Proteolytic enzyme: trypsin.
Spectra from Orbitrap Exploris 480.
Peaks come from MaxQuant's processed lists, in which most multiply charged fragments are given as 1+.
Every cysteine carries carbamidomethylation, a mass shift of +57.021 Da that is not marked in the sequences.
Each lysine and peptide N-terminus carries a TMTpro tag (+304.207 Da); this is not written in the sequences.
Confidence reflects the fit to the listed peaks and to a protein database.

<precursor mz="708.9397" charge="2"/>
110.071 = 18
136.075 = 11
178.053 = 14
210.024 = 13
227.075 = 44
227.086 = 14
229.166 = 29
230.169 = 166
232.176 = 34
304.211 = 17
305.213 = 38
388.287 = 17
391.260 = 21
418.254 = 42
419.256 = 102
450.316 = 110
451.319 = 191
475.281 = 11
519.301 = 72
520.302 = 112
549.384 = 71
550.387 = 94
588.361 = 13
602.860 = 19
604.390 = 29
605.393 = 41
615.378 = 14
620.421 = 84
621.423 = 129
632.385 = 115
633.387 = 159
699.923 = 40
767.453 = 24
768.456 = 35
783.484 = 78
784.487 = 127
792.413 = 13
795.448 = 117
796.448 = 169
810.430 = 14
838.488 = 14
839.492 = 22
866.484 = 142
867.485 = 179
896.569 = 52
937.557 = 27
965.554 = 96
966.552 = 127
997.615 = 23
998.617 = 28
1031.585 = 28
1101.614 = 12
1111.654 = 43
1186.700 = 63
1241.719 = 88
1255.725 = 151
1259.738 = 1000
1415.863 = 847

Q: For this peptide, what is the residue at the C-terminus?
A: Lysine (K)

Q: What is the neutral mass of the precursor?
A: Applying (m/z − 1.00728) × 2 yields 1415.865 Da.

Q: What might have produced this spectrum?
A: NTLYAVK
ID confidence: 0.98

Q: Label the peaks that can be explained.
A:
mz,ion
451.32,y1+
550.39,y2+
621.42,y3+
784.49,y4+
998.62,y6+
419.26,b1+
520.30,b2+
633.39,b3+
796.45,b4+
867.49,b5+
966.55,b6+
767.45,y4-NH3+
615.38,b3-H2O+
391.26,a1+
605.39,a3+
768.46,a4+
839.49,a5+
136.08,Y immonium
305.21,tag ion

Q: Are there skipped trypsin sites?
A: It has none.

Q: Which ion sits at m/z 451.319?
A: m/z 451.319 is identified as y1+, representing the last residue (K), charge 1+.

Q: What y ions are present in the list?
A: y1, y2, y3, y4 and y6.